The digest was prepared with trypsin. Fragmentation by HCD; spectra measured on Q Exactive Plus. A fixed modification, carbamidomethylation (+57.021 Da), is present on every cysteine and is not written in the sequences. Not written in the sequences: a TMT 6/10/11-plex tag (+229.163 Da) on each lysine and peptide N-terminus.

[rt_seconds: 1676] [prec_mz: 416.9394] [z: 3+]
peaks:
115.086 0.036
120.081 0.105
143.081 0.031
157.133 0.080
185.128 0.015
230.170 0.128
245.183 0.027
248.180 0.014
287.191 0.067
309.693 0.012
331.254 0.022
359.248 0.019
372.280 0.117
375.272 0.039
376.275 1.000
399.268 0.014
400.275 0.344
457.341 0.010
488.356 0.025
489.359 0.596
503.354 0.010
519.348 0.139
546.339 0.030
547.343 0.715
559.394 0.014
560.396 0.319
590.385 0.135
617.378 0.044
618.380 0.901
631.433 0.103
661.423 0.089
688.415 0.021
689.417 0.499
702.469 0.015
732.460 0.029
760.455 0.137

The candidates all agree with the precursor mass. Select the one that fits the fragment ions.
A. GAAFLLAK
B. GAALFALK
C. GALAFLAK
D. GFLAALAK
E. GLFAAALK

E - GLFAAALK. Series b and y, matched ions: 4 for A, 7 for B, 4 for C, 8 for D and 12 for E.

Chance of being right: 0.99
What each peak is: 115.086 -> int. AA-CO; 120.081 -> F immonium; 143.081 -> int. AA; 157.133 -> int. AL-CO; 185.128 -> int. AL; 230.170 -> tag ion; 245.183 -> y2²⁺; 287.191 -> b1; 359.248 -> y1-NH3; 372.280 -> a2; 376.275 -> y1; 400.275 -> b2; 489.359 -> y2; 519.348 -> a3; 547.343 -> b3; 560.396 -> y3; 590.385 -> a4; 618.380 -> b4; 631.433 -> y4; 661.423 -> a5; 689.417 -> b5; 702.469 -> y5; 732.460 -> a6; 760.455 -> b6